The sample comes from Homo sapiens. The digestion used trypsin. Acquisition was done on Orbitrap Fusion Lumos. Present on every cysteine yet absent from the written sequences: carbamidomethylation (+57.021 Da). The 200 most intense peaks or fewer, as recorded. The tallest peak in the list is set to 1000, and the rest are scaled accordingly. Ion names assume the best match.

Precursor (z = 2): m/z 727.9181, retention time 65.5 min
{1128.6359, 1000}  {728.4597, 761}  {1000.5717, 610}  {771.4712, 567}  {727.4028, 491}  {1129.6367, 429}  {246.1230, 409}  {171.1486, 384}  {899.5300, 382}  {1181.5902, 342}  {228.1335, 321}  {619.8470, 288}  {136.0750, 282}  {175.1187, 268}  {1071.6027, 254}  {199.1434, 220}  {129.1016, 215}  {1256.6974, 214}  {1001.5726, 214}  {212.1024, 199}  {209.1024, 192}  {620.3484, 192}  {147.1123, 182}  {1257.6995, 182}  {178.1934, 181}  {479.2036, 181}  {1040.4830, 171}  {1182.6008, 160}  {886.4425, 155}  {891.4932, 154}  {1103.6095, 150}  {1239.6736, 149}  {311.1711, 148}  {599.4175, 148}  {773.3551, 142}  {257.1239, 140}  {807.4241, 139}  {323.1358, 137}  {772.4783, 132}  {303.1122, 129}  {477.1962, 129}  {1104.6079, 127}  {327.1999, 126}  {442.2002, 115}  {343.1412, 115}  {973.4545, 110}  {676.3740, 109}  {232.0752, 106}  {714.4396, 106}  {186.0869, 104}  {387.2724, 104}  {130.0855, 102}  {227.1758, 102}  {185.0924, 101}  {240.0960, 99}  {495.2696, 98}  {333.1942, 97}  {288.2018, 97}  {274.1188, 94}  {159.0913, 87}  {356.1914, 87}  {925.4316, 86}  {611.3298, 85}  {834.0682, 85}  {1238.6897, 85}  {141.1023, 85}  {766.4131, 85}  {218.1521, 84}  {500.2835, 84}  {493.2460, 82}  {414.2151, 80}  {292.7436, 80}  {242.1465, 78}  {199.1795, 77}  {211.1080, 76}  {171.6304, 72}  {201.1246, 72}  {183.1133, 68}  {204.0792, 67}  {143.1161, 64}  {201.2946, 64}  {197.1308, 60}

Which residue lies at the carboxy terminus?
R, arginine.

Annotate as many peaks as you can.
ion	m/z
y1 +R	175.1187
y2 +L	288.2018
y3 +V	387.2724
y5 +VL	599.4175
y6 +D	714.4396
y7 +G	771.4712
y8 +Q	899.5300
y9 +T	1000.5717
y10 +A	1071.6027
y11 +G	1128.6359
y12 +Q	1256.6974
b2 +VV	199.1434
b3 +Q	327.1999
y12-18	1238.6897
y12-17	1239.6736
y12-18(2+)	619.8470
a2	171.1486
int QG	186.0869
int VQ	228.1335
int QGA	257.1239
int VQGA	356.1914
y12-18(2+)+i	620.3484
y7+i	772.4783
y9+i	1001.5726
y11+i	1129.6367
y12+i	1257.6995

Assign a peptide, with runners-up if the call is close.
VVQGATQGDVLVLR
P(correct): 0.99

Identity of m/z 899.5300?
The ion at m/z 899.5300 is y8, corresponding to the last 8 residues (QGDVLVLR), charge 1+.

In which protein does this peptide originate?
Phospholipid-transporting ATPase ABCA7 (ABCA7, Q8IZY2), residues 1783 to 1796.

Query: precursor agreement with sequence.
The calculated m/z is 727.9199, so the error is -2.5 ppm.